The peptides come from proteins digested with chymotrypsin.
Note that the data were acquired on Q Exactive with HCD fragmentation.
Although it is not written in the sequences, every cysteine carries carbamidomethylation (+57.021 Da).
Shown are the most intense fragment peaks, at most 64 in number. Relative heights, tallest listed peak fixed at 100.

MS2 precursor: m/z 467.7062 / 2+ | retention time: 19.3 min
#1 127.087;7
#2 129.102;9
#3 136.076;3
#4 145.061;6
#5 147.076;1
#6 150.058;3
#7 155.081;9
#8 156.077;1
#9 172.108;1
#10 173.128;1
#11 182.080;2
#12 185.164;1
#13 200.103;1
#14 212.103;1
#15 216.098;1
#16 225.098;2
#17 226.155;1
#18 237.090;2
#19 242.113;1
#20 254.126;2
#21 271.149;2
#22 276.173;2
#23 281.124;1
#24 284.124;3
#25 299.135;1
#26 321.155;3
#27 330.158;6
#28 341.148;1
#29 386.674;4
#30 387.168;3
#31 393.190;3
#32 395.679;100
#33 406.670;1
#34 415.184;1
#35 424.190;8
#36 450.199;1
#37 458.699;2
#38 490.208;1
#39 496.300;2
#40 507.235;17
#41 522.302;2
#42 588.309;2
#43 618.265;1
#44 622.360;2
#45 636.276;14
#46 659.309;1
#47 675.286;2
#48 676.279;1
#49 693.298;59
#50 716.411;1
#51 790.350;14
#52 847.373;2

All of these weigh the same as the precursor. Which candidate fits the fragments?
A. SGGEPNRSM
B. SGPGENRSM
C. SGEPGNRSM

Option B: SGPGENRSM.

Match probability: 0.99
Peak assignments: int(GP-CO) (127.087) | b2 (145.061) | y1 (150.058) | int(GP) (155.081) | int(GPG) (212.103) | y2 (237.090) | b3 (242.113) | int(NR) (271.149) | b4-H2O (281.124) | int(PGE) (284.124) | b4 (299.135) | b7-NH3^2 (341.148) | y7-H2O^2 (386.674) | y7-NH3^2 (387.168) | y3 (393.190) | y7^2 (395.679) | y8-H2O^2 (415.184) | y8^2 (424.190) | precursor-H2O^2 (458.699) | y4-NH3 (490.208) | y4 (507.235) | y5-H2O (618.265) | y5 (636.276) | y6-H2O (675.286) | y6 (693.298) | y7 (790.350) | y8 (847.373)